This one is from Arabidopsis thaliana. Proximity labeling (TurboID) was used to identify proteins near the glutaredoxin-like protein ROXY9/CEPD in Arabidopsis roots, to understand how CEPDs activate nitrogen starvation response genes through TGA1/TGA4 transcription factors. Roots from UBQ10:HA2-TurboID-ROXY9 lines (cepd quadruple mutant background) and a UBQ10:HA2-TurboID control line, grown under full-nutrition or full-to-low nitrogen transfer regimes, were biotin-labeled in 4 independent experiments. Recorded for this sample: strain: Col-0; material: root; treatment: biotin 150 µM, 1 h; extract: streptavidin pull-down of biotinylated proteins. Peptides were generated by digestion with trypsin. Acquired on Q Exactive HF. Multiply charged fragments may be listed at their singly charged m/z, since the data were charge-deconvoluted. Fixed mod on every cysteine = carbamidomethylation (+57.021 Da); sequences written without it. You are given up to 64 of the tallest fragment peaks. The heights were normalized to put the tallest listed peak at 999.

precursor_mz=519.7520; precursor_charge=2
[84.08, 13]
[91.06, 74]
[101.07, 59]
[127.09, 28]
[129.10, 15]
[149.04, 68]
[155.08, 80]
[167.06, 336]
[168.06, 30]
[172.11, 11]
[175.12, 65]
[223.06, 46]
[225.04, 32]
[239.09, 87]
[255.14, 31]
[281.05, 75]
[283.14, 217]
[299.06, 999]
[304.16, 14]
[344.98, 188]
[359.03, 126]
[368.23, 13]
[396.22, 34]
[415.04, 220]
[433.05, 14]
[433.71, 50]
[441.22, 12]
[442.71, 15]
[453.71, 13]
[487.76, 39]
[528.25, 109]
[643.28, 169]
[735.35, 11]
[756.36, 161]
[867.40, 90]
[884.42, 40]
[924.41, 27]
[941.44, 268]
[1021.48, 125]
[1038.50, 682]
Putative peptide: PGQLDSHER
Assignment confidence: very high
Mods: none
Molecular formula: C42H67N15O16
Calculated mass: 1037.4890 Da
Mass error: +0.4 ppm
Matched intensity: 46%
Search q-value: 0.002
Measured neutral mass: 1037.489 Da
Cleavage: one end was not made by the enzyme
Order not shown by the fragments: none
Ion assignments:
- 175.12: y1
- 304.16: y2
- 441.22: y3
- 528.25: y4
- 643.28: y5
- 756.36: y6
- 884.42: y7
- 442.71: y7²⁺
- 941.44: y8
- 155.08: b2
- 283.14: b3
- 396.22: b4
- 735.35: b7
- 867.40: y7-NH3
- 433.71: y7-H2O²⁺
- 924.41: y8-NH3
- 127.09: a2
- 255.14: a3
- 368.23: a4
- 1038.50: precursor
- 101.07: Q immonium